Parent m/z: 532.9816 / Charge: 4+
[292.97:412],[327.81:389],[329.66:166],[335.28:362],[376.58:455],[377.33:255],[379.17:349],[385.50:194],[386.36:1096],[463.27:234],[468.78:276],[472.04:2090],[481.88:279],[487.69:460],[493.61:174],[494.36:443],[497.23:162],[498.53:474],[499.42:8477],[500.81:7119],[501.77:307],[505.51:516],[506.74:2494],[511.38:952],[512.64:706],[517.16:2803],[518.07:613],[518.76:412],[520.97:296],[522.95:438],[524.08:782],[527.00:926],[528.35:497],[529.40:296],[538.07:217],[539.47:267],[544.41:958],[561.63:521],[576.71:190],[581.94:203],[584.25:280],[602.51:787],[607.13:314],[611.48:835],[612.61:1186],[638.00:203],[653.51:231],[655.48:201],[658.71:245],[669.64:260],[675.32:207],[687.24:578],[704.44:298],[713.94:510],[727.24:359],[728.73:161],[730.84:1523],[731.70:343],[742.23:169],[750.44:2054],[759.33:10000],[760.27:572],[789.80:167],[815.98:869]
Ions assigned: y3 = 379.17 | y4 = 494.36 | y12^2 = 730.84 | y13^2 = 759.33 | y14^2 = 815.98 | b2 = 386.36 | b3 = 499.42 | b4 = 612.61 | b5 = 669.64 | y13-H2O^2 = 750.44
Likeliest peptide: [TMT6plex]-VGLIGSC[Carbamidomethyl]TNSSYEDM[Oxidation]GR with a calcium ion in place of two protons (+37.947 Da) (unlocalised) (90%)
Protein: Aconitate hydratase, mitochondrial (Aco2, Q99KI0) | Measured neutral mass: 2127.897 Da

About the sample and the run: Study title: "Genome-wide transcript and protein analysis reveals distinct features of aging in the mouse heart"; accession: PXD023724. The sample material stems from Mus musculus. Sample details: strain: Diversity Outbred; material: heart; mixed in run: 10 mice of ages 6, 12 and 18 months, both sexes. Digested with trypsin. Spectra were acquired by CID fragmentation; the instrument was Orbitrap Fusion. Fragment m/z values are accurate only to about 0.5.